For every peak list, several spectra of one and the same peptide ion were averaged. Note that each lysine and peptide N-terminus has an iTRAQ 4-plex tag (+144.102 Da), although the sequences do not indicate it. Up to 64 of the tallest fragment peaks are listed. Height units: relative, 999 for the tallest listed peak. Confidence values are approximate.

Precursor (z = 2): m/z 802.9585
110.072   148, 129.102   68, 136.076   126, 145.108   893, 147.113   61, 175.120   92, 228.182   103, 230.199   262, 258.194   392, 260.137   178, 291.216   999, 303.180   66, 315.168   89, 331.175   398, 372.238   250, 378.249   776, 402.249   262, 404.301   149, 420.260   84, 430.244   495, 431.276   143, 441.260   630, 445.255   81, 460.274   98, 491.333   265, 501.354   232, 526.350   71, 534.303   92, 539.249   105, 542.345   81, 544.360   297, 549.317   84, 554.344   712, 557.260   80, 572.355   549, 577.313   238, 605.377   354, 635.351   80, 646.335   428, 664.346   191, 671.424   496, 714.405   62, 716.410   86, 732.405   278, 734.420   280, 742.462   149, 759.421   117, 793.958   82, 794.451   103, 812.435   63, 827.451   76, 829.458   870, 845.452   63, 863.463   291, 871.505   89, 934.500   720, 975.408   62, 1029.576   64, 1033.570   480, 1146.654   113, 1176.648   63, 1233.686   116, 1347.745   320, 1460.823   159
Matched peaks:
ion	m/z
y1 +K	291.216
y2 +S	378.249
y3 +L	491.333
y4 +N	605.377
y5 +E	734.420
y6 +E	863.463
y7 +A	934.500
y8 +V	1033.570
y9 +L	1146.654
y10 +S	1233.686
b1 +I	258.194
b2 +N	372.238
b4 +SL	572.355
b5 +V	671.424
b6 +A	742.462
b7 +E	871.505
y5-H2O	716.410
y6-H2O	845.452
b3-H2O	441.260
b4-H2O	554.344
a1	230.199
a3	431.276
a4	544.360
prec-H2O++	793.958
prec-NH3++	794.451
int(NSL)	315.168
intact tag	145.108
What it could be:
1. INSLVAEENLSK, 99%
Mods: only the fixed ones; Chemical formula: C64[13C]6H121N17[15N]2O23; Calculated mass: 1603.9025 Da; Bonds covered: 11 of 11; Order not fixed by the main ion series: none

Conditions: The sample is from Plasmodium falciparum. These are HCD spectra.